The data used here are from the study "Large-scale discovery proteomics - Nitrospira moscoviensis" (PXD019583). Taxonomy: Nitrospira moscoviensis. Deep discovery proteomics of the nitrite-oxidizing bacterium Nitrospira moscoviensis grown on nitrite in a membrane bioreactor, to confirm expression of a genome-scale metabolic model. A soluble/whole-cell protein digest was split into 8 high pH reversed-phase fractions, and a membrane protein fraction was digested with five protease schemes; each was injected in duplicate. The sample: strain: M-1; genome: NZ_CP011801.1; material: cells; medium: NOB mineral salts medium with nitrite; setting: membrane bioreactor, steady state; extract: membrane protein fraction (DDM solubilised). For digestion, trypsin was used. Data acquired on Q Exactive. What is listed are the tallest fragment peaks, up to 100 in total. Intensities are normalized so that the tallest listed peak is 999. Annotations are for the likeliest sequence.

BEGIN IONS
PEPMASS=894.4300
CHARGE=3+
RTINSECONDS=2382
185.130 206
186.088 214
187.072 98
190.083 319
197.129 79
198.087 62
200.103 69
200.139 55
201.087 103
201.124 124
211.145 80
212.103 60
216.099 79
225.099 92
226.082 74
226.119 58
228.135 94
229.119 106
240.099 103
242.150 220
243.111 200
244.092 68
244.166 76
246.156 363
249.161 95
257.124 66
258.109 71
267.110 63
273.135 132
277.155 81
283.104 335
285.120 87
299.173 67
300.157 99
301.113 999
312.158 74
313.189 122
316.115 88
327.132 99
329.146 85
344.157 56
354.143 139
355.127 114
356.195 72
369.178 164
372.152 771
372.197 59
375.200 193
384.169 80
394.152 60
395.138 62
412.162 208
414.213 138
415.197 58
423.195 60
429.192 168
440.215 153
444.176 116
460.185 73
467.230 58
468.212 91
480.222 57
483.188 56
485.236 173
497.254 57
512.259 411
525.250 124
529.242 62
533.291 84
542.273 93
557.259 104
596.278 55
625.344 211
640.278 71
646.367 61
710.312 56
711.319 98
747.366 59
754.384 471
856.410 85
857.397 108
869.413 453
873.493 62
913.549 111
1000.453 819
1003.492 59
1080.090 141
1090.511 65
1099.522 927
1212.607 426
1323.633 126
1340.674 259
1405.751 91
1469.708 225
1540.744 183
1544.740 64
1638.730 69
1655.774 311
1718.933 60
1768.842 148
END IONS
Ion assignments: y2 +AR = 246.156, y3 +E = 375.200, y4 +H = 512.259, y5 +I = 625.344, y6 +E = 754.384, y7 +D = 869.413, y8 +M = 1000.453, y9 +V = 1099.522, y10 +I = 1212.607, y11 +Q = 1340.674, y12 +E = 1469.708, y13 +A = 1540.744, y14 +D = 1655.774, y15 +L = 1768.842, b3 +DGQ = 301.113, b4 +A = 372.152, b5 +L = 485.236, y11-17 = 1323.633, y18-17^2 = 1090.511, b3-18 = 283.104, b4-18 = 354.143, b4-17 = 355.127, b5-18 = 467.230, b5-17 = 468.212, b7-17 = 710.312, a4 = 344.157, int. AL = 185.130, int. GQ = 186.088, int. DA = 187.072, int. QA = 200.103, int. AE = 201.087, int. LD-28 = 201.124, int. LD = 229.119, int. EQ-18 = 240.099, int. LQ = 242.150, int. QN = 243.111, int. GQA = 257.124, int. EQ = 258.109, int. HE = 267.110, int. LDA = 300.157, int. QAL = 313.189, int. DAE = 316.115, int. AEQ = 329.146, int. LQN = 356.195, int. NWL = 414.213, int. WLD = 415.197, int. QNW = 429.192, int. DAEQ = 444.176, int. NWLD = 529.242, int. LQNW = 542.273
Ranked matches: {"DGQALQNWLDAEQIVMDEIHEAR": "confident"}
Chemical formula: C114H177N33O40S | Mass error: +4.9 ppm | Explained intensity: 72% | Bond coverage: 17 of 22 | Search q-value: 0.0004 | From protein: DUF2934 domain-containing protein (NITMOv2_3827, A0A0K2GGZ9) | Position in protein: 47-69 | Species: Nitrospira moscoviensis | Neutral mass: 2680.268 Da | Order not fixed by the main ion series: D1-Q3, Q6-W8, A22-R23